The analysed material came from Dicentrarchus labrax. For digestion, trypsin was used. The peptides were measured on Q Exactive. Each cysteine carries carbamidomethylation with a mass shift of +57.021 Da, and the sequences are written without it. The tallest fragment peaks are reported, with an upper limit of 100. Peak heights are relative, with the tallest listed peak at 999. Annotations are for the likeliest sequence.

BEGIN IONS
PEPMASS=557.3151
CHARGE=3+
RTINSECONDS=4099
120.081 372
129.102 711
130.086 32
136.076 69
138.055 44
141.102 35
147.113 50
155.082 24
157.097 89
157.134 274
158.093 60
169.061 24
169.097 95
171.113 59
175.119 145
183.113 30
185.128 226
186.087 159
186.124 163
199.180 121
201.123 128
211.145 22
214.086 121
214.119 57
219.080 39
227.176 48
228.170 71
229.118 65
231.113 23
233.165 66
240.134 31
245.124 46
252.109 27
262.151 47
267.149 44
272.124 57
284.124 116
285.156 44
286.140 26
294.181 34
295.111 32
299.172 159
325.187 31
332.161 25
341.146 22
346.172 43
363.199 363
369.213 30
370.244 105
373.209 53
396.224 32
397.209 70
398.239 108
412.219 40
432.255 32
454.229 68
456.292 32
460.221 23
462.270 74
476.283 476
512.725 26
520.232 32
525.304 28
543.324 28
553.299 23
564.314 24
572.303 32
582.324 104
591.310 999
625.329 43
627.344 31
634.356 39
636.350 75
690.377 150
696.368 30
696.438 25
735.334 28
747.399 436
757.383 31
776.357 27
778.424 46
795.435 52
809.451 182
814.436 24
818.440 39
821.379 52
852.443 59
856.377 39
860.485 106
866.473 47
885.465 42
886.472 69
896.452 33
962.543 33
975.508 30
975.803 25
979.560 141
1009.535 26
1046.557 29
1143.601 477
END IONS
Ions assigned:
- 175.119: y1+ +R
- 262.151: y2+ +S
- 363.199: y3+ +T
- 476.283: y4+ +I
- 591.310: y5+ +D
- 690.377: y6+ +V
- 747.399: y7+ +G
- 860.485: y8+ +L
- 975.508: y9+ +D
- 1046.557: y10+ +A
- 1143.601: y11+ +P
- 572.303: y11++
- 636.350: y12++ +K
- 778.424: y15++ +ANV
- 185.128: b2+ +IA
- 299.172: b3+ +N
- 398.239: b4+ +V
- 809.451: b8+
- 979.560: b10+ +LG
- 158.093: y1-NH3+
- 245.124: y2-NH3+
- 346.172: y3-NH3+
- 627.344: y12-H2O++
- 396.224: b8-H2O++
- 157.134: a2+
- 370.244: a4+
- 129.102: GV-CO internal
- 141.102: PA-CO internal
- 157.097: GV internal
- 169.097: PA internal
- 171.113: LG internal
- 186.087: AN internal
- 186.124: NV-CO internal
- 201.123: DL-CO internal
- 214.119: NV internal
- 228.170: VK internal
- 229.118: DL internal
- 272.124: GVD internal
- 284.124: PAD internal
- 285.156: ANV internal
- 286.140: DLG internal
- 397.209: PADL internal
- 412.219: KPAD internal
- 454.229: PADLG internal
- 553.299: PADLGV internal
Proposed peptides:
- IANVKPADLGVDITSR as its M+1 isotope (confidence 90%)
- SINPALVDLRESLSR (confidence 5%)
Elemental formula: C72H125N21O24 | Theoretical neutral mass: 1667.9206 Da | Matched intensity: 73% | Cleavages seen: 15 of 15 | Neutral mass: 1668.923 Da (M+1 peak) | Order not fixed by the main ion series: none